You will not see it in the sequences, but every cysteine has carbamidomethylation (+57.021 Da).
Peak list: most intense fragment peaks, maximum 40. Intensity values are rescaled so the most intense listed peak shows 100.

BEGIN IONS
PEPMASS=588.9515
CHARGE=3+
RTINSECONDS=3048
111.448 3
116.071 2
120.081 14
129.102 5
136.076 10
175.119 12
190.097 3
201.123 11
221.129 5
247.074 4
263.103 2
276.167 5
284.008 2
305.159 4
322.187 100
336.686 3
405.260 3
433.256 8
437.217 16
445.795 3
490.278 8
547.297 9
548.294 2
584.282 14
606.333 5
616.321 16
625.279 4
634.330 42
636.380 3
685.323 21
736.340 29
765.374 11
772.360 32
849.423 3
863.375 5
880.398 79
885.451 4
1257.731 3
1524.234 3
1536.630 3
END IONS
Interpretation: RYLGGSMDLSTFDFR
Confidence: 99%
PTMs: none
Formula: C78H117N21O24S
Monoisotopic mass: 1763.8301 Da
Intensity explained: 84%
Bonds covered: 12 of 14
Protein: Methyl-CpG-binding domain protein 3 (MBD3, O95983)
Protein's organism: Homo sapiens
Measured neutral mass: 1763.833 Da
Annotated peaks: 322.187 -> y(2), 880.398 -> b(8), 634.330 -> b(6), 772.360 -> y(6), 685.323 -> y(5), 437.217 -> y(3), 616.321 -> b(6)-18, 584.282 -> y(4), 120.081 -> immonium F, 175.119 -> y(1), 201.123 -> int LS, 765.374 -> b(7), 136.076 -> immonium Y, 547.297 -> b(5), 490.278 -> b(4), 433.256 -> b(3), 606.333 -> a(6), 863.375 -> b(8)-17, 885.451 -> y(7), 305.159 -> y(2)-17, 247.074 -> int MD, 405.260 -> a(3), 263.103 -> int FD

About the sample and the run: In terms of species, the sample is from Homo sapiens. The spectra were recorded with HCD fragmentation.